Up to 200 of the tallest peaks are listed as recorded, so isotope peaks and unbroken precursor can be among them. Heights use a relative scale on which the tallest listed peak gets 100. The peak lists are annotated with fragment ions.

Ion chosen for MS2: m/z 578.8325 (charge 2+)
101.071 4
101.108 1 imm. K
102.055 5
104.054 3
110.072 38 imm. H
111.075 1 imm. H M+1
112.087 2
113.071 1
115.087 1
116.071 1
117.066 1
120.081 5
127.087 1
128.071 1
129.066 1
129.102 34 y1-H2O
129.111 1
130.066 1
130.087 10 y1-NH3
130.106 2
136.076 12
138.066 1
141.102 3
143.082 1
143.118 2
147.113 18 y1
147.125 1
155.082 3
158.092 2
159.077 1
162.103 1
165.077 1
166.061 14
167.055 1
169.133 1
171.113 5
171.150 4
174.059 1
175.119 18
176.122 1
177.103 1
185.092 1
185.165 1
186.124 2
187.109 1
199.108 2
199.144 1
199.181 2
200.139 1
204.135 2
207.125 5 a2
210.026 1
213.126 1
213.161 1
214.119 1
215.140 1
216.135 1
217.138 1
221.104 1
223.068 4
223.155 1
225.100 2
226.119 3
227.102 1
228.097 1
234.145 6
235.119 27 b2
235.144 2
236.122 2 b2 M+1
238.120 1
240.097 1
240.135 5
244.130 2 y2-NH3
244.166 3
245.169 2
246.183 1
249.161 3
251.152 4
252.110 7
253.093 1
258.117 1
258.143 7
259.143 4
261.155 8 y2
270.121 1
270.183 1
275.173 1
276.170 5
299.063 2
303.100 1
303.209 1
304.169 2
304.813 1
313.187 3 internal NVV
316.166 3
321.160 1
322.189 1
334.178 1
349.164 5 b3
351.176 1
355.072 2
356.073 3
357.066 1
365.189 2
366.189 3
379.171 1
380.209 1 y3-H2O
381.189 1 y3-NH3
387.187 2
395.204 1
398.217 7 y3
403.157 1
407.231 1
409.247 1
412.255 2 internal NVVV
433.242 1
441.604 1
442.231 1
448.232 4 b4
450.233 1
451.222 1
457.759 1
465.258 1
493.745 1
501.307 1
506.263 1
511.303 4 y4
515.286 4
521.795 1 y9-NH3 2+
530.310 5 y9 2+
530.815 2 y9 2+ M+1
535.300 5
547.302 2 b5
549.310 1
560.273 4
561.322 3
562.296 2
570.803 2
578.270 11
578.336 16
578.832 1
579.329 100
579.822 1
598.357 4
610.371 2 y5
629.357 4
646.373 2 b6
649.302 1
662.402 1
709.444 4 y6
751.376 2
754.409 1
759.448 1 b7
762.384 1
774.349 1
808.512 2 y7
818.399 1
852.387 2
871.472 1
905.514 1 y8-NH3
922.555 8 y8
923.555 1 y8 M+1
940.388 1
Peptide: PHNVVVLHNK
Reliability: very high
Modifications: none
Calculated mass: 1155.6513 Da
Error: -0.7 ppm
Share of listed intensity explained: 34%
From protein: Tensin-1 (TNS1, Q9HBL0)

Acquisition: Sample source (organism): Homo sapiens. Recorded for this sample: material: liver tissue; method: LC-MS/MS, Q Exactive HF. Method used for fragmentation: HCD.